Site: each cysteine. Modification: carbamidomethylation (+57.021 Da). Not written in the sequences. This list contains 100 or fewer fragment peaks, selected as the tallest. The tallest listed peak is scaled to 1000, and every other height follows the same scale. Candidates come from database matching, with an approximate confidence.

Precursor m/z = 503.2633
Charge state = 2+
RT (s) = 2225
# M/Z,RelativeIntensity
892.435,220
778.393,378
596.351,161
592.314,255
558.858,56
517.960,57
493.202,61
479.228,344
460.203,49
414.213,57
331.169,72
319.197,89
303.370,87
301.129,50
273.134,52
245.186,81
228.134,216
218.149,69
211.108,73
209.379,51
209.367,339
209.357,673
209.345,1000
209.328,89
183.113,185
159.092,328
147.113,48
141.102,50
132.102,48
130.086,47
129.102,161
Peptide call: INWICTAK [99%]
Modified residues: only the fixed ones | Calculated monoisotopic mass: 1004.5113 Da | Intensity explained: 43% | Cleavages seen: 7 of 7 | Measured neutral mass: 1004.512 Da | Order not fixed by the main ion series: none
Assigned peaks: 147.11 [y1], 218.15 [y2], 319.20 [y3], 479.23 [y4], 592.31 [y5], 778.39 [y6], 892.44 [y7], 228.13 [b2], 414.21 [b3], 129.10 [y1-H2O], 130.09 [y1-NH3], 211.11 [b2-NH3], 460.20 [internal WIC], 159.09 [W immonium]

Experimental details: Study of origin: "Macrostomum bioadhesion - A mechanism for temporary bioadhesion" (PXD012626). The sample under study is from Macrostomum lignano. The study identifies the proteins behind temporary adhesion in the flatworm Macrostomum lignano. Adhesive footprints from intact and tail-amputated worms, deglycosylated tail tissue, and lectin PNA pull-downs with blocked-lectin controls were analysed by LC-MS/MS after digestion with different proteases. Proteins were digested with trypsin. The fragmentation method was HCD, and the measurements were made on Q Exactive.